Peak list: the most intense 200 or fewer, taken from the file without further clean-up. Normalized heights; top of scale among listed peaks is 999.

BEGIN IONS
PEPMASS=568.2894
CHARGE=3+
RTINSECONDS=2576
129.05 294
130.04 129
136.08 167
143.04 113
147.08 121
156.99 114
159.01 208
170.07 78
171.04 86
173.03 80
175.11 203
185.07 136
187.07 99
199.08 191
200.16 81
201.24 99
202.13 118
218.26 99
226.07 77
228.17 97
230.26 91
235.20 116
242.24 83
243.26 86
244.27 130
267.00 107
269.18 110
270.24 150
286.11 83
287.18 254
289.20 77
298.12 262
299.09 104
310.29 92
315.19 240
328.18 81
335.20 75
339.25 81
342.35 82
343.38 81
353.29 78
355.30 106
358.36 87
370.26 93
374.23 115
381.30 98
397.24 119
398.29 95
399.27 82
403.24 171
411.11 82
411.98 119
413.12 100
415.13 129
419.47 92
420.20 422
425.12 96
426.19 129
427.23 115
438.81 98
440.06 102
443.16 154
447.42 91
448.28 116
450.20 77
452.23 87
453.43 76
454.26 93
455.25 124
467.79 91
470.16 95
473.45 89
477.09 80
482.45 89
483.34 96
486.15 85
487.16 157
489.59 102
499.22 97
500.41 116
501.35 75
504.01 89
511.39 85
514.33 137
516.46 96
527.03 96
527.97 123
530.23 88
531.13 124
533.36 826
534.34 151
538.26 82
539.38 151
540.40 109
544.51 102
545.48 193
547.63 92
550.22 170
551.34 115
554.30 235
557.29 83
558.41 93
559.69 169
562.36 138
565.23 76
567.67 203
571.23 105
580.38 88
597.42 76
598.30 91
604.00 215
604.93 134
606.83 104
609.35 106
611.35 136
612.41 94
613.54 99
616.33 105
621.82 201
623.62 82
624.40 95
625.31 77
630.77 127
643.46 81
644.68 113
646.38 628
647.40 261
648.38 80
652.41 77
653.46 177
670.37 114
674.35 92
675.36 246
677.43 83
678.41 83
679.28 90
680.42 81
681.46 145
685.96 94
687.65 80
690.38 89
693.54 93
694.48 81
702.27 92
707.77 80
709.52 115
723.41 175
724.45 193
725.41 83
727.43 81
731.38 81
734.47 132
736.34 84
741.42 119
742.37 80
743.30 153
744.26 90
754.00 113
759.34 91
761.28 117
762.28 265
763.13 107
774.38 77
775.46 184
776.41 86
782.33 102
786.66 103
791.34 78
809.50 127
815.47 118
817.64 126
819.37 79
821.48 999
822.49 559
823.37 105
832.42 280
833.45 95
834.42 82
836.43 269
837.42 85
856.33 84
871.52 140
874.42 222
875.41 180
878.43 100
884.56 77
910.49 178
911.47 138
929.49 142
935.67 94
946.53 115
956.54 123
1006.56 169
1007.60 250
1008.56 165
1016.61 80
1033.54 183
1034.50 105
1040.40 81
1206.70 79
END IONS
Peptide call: SGGIQGGISNGEIINMR (99%)
PTMs: none
Monoisotopic mass: 1701.8468 Da
Precursor error: -0.3 ppm
Matched intensity: 17%
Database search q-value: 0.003
Order taken from the database: S1-G3, N15-M16
Fragment annotation:
m/z 175.11: y1
m/z 202.13: b3
m/z 289.20: y2-NH3
m/z 315.19: b4
m/z 420.20: y3
m/z 443.16: b5
m/z 533.36: y4
m/z 534.34: y4 13C
m/z 557.29: b7
m/z 646.38: y5
m/z 647.40: y5 13C
m/z 652.41: b8-H2O
m/z 670.37: b8
m/z 775.46: y6
m/z 776.41: y6 13C
m/z 832.42: y7
m/z 833.45: y7 13C
m/z 871.52: b10
m/z 946.53: y8
m/z 1033.54: y9
m/z 1034.50: y9 13C

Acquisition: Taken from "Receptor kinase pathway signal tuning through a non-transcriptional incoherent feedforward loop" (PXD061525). This one is from Arabidopsis thaliana. Recorded for this sample: treatment: CLE45 peptide; material: roots; dose: 20 nM; time: 3 h treatment; extract: anti-GFP immunoprecipitate, gel lane 15-250 kDa. Enzymatic digestion was performed using trypsin. Instrument of acquisition: Orbitrap Fusion. Expect fragment mass errors of up to 0.5 m/z.